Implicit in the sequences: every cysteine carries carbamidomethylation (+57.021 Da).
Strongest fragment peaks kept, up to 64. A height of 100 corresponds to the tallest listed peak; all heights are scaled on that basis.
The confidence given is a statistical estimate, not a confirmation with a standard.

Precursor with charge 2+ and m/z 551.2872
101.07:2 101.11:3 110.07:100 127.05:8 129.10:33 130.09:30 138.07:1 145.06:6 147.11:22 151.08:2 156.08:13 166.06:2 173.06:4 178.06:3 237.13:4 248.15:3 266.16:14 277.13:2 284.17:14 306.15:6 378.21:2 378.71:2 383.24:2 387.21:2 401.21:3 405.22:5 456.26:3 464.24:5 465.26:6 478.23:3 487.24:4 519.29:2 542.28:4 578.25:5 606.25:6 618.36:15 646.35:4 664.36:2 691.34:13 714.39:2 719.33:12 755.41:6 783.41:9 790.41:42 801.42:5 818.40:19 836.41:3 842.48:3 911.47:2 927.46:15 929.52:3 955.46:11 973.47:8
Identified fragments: -
Proposed sequence: none found
Neutral mass: 1100.560 Da

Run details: This one is from Mus musculus. The study used heparin affinity proteomics to identify heparin-binding proteins in pancreas and plasma of normal mice and mice with caerulein-induced acute pancreatitis. This dataset covers the heparin-bound fraction of plasma from normal mice and mice with acute pancreatitis. Conditions of this sample: strain: CD1; material: plasma; extract: heparin-bound fraction; health: normal pancreas. Enzyme used for proteolysis: trypsin. The experiment used Q Exactive as its mass spectrometer.